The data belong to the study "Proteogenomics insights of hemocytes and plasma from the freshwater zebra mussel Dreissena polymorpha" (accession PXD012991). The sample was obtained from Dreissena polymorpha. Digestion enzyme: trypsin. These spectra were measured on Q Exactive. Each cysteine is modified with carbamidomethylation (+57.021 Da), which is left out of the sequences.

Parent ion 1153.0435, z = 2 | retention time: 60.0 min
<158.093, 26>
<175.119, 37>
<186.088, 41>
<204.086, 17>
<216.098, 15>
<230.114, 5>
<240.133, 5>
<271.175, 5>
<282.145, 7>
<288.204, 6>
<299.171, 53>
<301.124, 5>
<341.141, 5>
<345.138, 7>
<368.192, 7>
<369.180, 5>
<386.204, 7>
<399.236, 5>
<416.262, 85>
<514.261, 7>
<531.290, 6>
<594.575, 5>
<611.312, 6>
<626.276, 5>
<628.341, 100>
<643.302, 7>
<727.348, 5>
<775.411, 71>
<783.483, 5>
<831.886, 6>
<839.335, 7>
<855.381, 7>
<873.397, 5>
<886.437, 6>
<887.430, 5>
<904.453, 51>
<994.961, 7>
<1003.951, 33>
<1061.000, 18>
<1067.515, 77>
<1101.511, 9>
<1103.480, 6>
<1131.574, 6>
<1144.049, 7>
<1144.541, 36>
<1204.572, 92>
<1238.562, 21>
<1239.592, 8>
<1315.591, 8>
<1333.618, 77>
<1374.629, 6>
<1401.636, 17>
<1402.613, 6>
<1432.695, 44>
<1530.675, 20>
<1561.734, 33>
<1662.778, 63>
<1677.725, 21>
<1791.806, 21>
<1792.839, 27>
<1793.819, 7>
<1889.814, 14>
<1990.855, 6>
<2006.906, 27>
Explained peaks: y1 +R at 175.119; y2 +I at 288.204; y3 +Q at 416.262; y4 +D at 531.290; y5 +P at 628.341; y6 +F at 775.411; y7 +E at 904.453; y8 +Y at 1067.515; y9 +H at 1204.572; y10 +E at 1333.618; y11 +V at 1432.695; y12 +E at 1561.734; y13 +T at 1662.778; y13^2 at 831.886; y14 +E at 1791.806; y16 +SQ at 2006.906; y16^2 at 1003.951; b2 +NA at 186.088; b3 +L at 299.171; b4 +S at 386.204; b5 +Q at 514.261; b6 +E at 643.302; b8 +TE at 873.397; b10 +VE at 1101.511; b11 +H at 1238.562; b12 +Y at 1401.636; b13 +E at 1530.675; b14 +F at 1677.725; b16 +PD at 1889.814; y3-NH3 at 399.236; y5-NH3 at 611.312; y7-H2O at 886.437; y7-NH3 at 887.430; y10-H2O at 1315.591; y16-H2O^2 at 994.961; b3-NH3 at 282.145; b4-H2O at 368.192; b4-NH3 at 369.180; b6-NH3 at 626.276; b8-H2O at 855.381; a2 at 158.093; a3 at 271.175; p-H2O^2 at 1144.049; p-NH3^2 at 1144.541; int. SQ at 216.098; int. SQE at 345.138
Assignment: NALSQETEVEHYEFPDQIR
Reliability: 0.99
Modified residues: none
Molecular formula: C100H149N27O36
Calculated monoisotopic mass: 2304.0659 Da
Precursor mass error: +2.9 ppm
Backbone bonds with an ion: 17 of 18
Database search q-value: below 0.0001
Protein match: Ras-related protein Rab-7a (DPMN_118695, A0A9D4GKL0)
Observed mass: 2304.072 Da
Residues whose order the peaks leave open: N1-A2